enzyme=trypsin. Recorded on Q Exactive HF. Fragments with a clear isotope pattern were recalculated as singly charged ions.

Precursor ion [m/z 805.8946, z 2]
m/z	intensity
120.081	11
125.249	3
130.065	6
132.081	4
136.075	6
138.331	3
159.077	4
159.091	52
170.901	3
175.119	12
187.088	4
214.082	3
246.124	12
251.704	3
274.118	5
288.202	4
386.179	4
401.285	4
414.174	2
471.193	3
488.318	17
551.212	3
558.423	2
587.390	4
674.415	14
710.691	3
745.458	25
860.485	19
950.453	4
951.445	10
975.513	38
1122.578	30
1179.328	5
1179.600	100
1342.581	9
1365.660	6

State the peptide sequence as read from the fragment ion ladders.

The precursor is at m/z 805.8946, its charge is 2+, and its neutral mass is 1609.775 Da.

y series, C-terminal end first, starting from the mass of water plus a proton (19.018):
y1 175.119: +156.101 = R
y2 288.202: +113.083 = L/I
y3 401.285: +113.083 = L/I
y4 488.318: +87.033 = S
y5 587.390: +99.072 = V
y6 674.415: +87.025 = S
y7 745.458: +71.043 = A
y8 860.485: +115.027 = D
y9 975.513: +115.028 = D
y10 1122.578: +147.065 = F
y11 1179.600: +57.022 = G
y12 1365.660: +186.060 = W
Spacing between the final y ion and MH+: 245.12 = a gap of unknown composition

Putting the steps together: [245.12]WGFDDASVSLLR. This is not a full sequence. L is written for L/I.

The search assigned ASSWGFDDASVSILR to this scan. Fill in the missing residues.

The gap of 245.12 is ASS, calculated 245.101.
Calculated mass 1609.774 Da; observed 1609.775 Da.

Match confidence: 99%
Annotated peaks:
mz,ion
120.081,imm F
159.077,b2
159.091,imm W
175.119,y1
246.124,int(SW-CO)
274.118,int(SW)
288.202,y2
401.285,y3
414.174,b4-H2O
471.193,b5-H2O
488.318,y4
587.390,y5
674.415,y6
745.458,y7
860.485,y8
975.513,y9
1122.578,y10
1179.600,y11
1365.660,y12